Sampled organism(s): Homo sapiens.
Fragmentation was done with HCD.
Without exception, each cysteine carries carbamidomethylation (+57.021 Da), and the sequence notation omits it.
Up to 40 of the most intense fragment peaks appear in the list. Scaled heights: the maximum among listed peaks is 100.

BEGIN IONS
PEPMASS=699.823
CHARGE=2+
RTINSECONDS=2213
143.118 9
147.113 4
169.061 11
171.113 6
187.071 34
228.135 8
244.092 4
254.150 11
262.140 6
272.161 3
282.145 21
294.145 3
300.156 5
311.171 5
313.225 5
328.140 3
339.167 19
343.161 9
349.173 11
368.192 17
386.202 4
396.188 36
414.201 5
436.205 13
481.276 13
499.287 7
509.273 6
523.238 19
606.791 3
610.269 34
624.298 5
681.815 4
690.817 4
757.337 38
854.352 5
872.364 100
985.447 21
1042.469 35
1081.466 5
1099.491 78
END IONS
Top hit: EGLGGIDFSSSSDK
Confidence in the match: near certain, 99%
Formula: C58H91N15O25
Calculated monoisotopic mass: 1397.6311 Da
Intensity explained: 88%
Cleavages seen: 12 of 13
Protein match: Nucleoporin p58/p45 (NUP58, Q9BVL2)
Position in protein: 214-227
Organism: Homo sapiens
Observed mass: 1397.631 Da
Fragment annotation: 872.364 = y8; 1099.491 = y11; 757.337 = y7; 396.188 = b5-H2O; 1042.469 = y10; 610.269 = y6; 187.071 = b2; 985.447 = y9; 282.145 = b3-H2O; 339.167 = b4-H2O; 523.238 = y5; 436.205 = y4; 169.061 = b2-H2O; 349.173 = y3; 143.118 = internal-GL-CO; 343.161 = internal-GGID; 228.135 = internal-GLG; 171.113 = internal-GL; 509.273 = b6-H2O; 262.140 = y2; 300.156 = b3; 624.298 = b7-H2O; 854.352 = y8-H2O; 414.201 = b5; 147.113 = y1; 690.817 = parent-H2O++; 386.202 = a5; 606.791 = y12++; 272.161 = a3